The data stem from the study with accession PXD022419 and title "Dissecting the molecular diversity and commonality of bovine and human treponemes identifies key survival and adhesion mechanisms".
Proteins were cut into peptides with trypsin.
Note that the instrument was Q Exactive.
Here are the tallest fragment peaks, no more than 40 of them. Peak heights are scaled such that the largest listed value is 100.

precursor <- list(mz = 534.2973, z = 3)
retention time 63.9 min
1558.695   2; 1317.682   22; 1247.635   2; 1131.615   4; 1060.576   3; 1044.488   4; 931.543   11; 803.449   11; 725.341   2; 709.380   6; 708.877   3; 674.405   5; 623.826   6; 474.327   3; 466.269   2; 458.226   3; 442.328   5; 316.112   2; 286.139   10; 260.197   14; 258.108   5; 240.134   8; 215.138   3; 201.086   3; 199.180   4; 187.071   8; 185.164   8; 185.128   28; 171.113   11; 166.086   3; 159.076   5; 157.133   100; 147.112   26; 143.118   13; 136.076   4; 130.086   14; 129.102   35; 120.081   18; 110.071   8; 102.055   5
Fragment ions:
102.055,imm. E
129.102,y1-H2O
130.086,y1-NH3
143.118,int VA-CO
147.112,y1
157.133,a2
159.076,int AD-CO
171.113,int VA
185.128,b2
187.071,int AD
201.086,int AE
215.138,int TL
258.108,int ADA
260.197,y2
286.139,int VAD
316.112,int DAE
458.226,int AEKE
466.269,y8++
474.327,y4
623.826,y11++
674.405,y6
708.877,y13++
803.449,y7
931.543,y8
1060.576,y9
1131.615,y10
1317.682,y12
Hits:
#1 AIVADAEKEAETLLK - 99%
Mods: none; Formula: C70H121N17O25; Explained intensity: 83%; Source protein: V-type proton ATPase subunit E (HMPREF9195_00221, A0AA87NSX1); Location: 37-51; Observed mass: 1599.870 Da